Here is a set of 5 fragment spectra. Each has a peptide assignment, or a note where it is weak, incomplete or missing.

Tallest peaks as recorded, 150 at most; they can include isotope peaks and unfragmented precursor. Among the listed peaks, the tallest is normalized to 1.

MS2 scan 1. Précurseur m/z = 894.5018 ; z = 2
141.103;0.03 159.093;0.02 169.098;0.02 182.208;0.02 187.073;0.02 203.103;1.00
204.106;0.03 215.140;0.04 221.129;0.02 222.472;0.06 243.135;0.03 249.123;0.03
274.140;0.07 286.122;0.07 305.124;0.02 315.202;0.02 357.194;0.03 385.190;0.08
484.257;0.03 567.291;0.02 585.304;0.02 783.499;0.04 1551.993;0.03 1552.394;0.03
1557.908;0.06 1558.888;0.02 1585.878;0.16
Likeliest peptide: no peptide assigned

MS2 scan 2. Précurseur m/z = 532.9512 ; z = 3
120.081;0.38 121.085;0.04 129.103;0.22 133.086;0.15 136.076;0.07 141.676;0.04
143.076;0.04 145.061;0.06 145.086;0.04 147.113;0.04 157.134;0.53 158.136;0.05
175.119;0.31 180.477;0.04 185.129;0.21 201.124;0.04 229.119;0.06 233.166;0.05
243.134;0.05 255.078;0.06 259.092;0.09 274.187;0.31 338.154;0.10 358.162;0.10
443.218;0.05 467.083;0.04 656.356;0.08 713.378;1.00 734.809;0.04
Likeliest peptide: not identified

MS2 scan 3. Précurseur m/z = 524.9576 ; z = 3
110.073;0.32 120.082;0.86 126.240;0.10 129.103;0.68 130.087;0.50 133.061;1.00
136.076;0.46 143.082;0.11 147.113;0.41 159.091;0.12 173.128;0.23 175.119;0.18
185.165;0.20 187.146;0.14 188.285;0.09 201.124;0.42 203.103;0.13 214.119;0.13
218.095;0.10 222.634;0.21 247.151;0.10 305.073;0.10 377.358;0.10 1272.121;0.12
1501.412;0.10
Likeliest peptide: unassigned

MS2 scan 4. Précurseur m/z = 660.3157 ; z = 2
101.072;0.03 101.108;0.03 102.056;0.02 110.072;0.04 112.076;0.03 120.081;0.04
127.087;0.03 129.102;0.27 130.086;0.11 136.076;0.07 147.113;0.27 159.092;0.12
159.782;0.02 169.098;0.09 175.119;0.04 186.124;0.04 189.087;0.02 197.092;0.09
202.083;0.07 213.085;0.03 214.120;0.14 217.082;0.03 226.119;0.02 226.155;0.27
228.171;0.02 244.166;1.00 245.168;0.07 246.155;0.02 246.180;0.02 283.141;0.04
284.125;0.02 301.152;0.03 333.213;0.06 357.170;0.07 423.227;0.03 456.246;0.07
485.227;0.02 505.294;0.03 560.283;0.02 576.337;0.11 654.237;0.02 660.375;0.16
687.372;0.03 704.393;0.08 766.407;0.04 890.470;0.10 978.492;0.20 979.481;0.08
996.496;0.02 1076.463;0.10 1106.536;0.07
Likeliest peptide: no peptide assigned

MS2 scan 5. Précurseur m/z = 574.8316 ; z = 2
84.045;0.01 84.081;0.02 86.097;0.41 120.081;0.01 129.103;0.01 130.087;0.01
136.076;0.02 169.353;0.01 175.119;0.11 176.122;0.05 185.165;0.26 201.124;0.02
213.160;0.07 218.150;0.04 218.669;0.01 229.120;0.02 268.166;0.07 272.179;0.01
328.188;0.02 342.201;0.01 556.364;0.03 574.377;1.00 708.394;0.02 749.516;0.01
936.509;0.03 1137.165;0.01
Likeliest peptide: unknown

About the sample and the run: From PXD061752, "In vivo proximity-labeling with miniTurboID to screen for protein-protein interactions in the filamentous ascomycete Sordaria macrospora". Biological source: Sordaria macrospora. Proximity labeling (BioID) with a smaller miniTurboID biotin ligase was tested in the filamentous fungus Sordaria macrospora, using the STRIPAK interactor SCI1 as bait. Strains expressing SCI1-TurboID, SCI1-miniTurboID (complementing a sci1 deletion) or free TurboID (control) were grown in three biological replicates, and biotinylated proteins were enriched and identified by label-free LC-MS. The proteins were cleaved with trypsin. Instrument = Q Exactive HF. The software merged each recognised isotope cluster into one peak at charge 1.